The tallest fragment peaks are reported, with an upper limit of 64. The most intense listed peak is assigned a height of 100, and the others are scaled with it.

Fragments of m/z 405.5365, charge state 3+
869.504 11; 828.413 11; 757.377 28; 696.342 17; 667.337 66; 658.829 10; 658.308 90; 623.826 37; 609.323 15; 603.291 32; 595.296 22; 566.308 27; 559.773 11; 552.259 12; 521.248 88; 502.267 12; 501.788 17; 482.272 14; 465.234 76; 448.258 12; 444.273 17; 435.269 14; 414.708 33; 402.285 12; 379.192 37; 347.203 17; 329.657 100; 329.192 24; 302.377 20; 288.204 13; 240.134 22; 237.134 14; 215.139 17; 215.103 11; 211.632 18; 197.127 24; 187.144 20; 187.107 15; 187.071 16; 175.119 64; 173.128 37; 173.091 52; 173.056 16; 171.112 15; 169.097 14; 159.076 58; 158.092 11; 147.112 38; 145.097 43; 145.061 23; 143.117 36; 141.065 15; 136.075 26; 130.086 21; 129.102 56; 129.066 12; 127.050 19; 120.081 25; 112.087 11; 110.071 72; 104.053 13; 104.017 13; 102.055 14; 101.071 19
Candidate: DGLTAVHC(+71.04)ATR (leaning, 75%)
Precursor neutral mass: 1213.588 Da
Assignments: {"329.66": "y5(2+)", "658.31": "y5", "521.25": "y4", "465.23": "y8(2+)", "110.07": "imm H", "175.12": "y1", "379.19": "y6(2+)", "414.71": "y7(2+)", "757.38": "y6", "329.19": "y3-H2O", "145.06": "a2", "347.20": "y3", "173.06": "b2", "112.09": "imm R-NH3", "158.09": "y1-NH3", "828.41": "y7"}

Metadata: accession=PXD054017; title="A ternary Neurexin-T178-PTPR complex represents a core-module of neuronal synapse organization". The study covers Mus musculus and Rattus norvegicus. Sample details: material: brain membrane fraction; treatment: none (input membranes); method: Q Exactive HF-X, HCD top25. Digestion enzyme: trypsin. The data were collected using HCD fragmentation.